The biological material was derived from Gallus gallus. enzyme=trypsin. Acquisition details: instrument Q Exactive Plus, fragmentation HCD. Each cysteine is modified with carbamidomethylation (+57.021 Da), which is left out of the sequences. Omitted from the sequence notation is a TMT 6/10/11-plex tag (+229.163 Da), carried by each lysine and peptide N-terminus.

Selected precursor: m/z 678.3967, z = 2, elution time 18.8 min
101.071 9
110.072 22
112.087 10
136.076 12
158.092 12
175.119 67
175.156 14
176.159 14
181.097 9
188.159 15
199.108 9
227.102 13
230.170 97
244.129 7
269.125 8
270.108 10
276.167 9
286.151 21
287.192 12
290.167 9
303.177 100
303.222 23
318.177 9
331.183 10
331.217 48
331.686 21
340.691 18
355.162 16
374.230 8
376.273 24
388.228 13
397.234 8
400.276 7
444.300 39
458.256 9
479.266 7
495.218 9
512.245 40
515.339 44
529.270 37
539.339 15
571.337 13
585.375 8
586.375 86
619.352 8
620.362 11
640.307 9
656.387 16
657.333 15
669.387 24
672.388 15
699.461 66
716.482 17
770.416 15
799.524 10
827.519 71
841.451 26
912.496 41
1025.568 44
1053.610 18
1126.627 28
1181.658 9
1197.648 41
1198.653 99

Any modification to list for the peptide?
None to report.

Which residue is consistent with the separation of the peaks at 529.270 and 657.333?
Observed difference: 128.063. Matching residue: glutamine (Q). Residue mass: 128.059.

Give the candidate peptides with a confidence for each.
TLAALQPEQR (prob. 0.99)

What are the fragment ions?
y1	175.119
y2	303.177
y4	529.270
y5	657.333
y6	770.416
y7	841.451
y8	912.496
y9	1025.568
b1	331.217
b2	444.300
b3	515.339
b4	586.375
b5	699.461
b6	827.519
b8	1053.610
b9	1181.658
y1-17	158.092
y2-17	286.151
y4-17	512.245
y5-17	640.307
a1	303.222
a6	799.524
precursor-18^2	669.387
int. PE-28	199.108
int. PE	227.102
int. QPE	355.162
Imm-Q	101.071
Imm-R-17	112.087
whole tag	230.170